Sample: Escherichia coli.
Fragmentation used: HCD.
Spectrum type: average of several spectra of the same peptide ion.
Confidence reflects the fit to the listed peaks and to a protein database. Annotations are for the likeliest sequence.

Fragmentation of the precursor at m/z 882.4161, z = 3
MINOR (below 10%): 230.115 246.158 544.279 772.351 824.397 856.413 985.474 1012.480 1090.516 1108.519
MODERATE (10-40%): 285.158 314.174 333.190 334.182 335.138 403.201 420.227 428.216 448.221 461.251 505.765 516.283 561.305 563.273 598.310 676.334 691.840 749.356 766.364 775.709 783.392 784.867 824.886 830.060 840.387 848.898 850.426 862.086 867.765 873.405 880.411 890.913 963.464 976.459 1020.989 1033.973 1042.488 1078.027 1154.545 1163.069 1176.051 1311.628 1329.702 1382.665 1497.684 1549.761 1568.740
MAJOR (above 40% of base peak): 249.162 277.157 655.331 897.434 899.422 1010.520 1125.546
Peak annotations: 246.158 y_2 +AR | 333.190 y_3 +S | 461.251 y_4 +Q | 598.310 y_5 +H | 655.331 y_6 +G | 783.392 y_7 +Q | 897.434 y_8 +N | 1010.520 y_9 +I | 505.765 y_9++ | 1125.546 y_10 +D | 563.273 y_10++ | 1311.628 y_11 +W | 1382.665 y_12 +A | 691.840 y_12++ | 1497.684 y_13 +D | 749.356 y_13++ | 1568.740 y_14 +A | 784.867 y_14++ | 848.898 y_15++ +Q | 899.422 y_16++ +T | 985.474 y_17++ +K[Carboxy] | 277.157 b_2 +LY | 334.182 b_3 +G | 448.221 b_4 +N | 561.305 b_5 +L | 676.334 b_6 +D | 766.364 y_7-NH3 | 880.411 y_8-NH3 | 1108.519 y_10-NH3 | 840.387 y_15-NH3++ | 890.913 y_16-NH3++ | 976.459 y_17-H2O++ | 1033.973 y_18-H2O++ | 1090.516 y_19-H2O++ | 1176.051 y_21-H2O++ | 544.279 b_5-NH3 | 249.162 a_2 | 420.227 a_4 | 230.115 int TQ | 285.158 int GNL | 335.138 int YGN
Best match: LYGNLDK[Carboxy]TQADAWDINQGHQSAR (confidence 0.99)
Chemical formula: C112H169N35O40
Theoretical neutral mass: 2644.2266 Da
Explained intensity: 76%
Protein: Ferrienterobactin receptor (fepA, P05825)
Organism: Escherichia coli